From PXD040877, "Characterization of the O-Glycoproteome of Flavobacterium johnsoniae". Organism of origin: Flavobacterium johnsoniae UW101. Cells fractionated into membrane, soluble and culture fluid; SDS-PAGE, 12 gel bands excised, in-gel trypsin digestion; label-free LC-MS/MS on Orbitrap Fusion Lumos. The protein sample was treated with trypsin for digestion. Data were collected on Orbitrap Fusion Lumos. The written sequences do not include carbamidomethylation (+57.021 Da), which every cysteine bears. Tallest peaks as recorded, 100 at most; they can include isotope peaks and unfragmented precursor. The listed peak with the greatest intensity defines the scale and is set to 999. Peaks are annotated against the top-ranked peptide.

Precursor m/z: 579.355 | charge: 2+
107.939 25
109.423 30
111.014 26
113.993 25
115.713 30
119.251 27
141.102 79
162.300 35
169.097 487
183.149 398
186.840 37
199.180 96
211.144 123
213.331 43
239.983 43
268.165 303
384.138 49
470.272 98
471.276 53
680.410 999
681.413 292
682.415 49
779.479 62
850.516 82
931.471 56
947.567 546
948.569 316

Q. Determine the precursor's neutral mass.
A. 1156.695 Da, from (m/z − 1.00728) × 2.

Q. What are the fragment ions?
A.
470.27,y4
680.41,y6 +PI
779.48,y7 +V
850.52,y8 +A
947.57,y9 +P
211.14,b2 +PI
183.15,a2
141.10,internal PA-CO
169.10,internal PA
268.17,internal PAV
471.28,y4 13C
681.41,y6 13C
682.42,y6 13C2
948.57,y9 13C

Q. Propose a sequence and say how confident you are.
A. PIPAVPIPTPR
Probability: 0.99

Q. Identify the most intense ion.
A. The peak at m/z 680.410 is assigned to y6, which represents the last 6 residues (PIPTPR), charge 1+.